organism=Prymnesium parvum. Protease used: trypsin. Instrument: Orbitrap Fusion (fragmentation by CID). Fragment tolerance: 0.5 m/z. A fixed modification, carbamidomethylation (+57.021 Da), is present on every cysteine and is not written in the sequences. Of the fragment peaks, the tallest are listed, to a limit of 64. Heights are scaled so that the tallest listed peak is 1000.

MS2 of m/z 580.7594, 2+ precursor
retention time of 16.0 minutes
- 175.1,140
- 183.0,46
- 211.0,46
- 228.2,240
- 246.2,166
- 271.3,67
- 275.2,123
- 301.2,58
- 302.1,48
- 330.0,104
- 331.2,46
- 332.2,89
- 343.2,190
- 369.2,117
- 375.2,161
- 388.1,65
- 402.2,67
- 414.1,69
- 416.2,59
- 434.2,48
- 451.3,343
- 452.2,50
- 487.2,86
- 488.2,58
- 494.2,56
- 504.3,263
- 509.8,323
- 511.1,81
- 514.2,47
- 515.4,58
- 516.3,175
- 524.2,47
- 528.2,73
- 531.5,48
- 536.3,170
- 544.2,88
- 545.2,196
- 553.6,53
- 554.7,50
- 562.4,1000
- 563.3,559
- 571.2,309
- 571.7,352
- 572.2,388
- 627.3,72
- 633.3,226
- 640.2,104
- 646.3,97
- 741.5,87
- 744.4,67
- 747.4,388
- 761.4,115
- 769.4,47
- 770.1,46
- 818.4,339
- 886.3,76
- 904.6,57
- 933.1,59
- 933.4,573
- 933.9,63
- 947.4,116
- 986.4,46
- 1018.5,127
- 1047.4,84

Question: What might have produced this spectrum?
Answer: {"LNDANEEEAR": "99%"}

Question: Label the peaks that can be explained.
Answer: y1 = 175.1 | b2-NH3 = 211.0 | b2 = 228.2 | y2 = 246.2 | b3 = 343.2 | y3 = 375.2 | b4 = 414.1 | y4-NH3 = 487.2 | y4 = 504.3 | y9++ = 524.2 | b5 = 528.2 | precursor-H2O++ = 572.2 | y5 = 633.3 | b6-NH3 = 640.2 | y6 = 747.4 | b7-NH3 = 769.4 | y7 = 818.4 | y8 = 933.4 | b9 = 986.4 | y9 = 1047.4

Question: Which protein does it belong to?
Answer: Beta-catenin-like protein 1 N-terminal domain-containing protein (AB1Y20_021599, A0AB34JLP4), residues 183 to 192.

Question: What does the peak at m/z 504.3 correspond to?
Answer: The ion at m/z 504.3 is y4, corresponding to the last 4 residues (EEAR), charge 1+.

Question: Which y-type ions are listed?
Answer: y1, y2, y3, y4, y5, y6, y7, y8 and y9.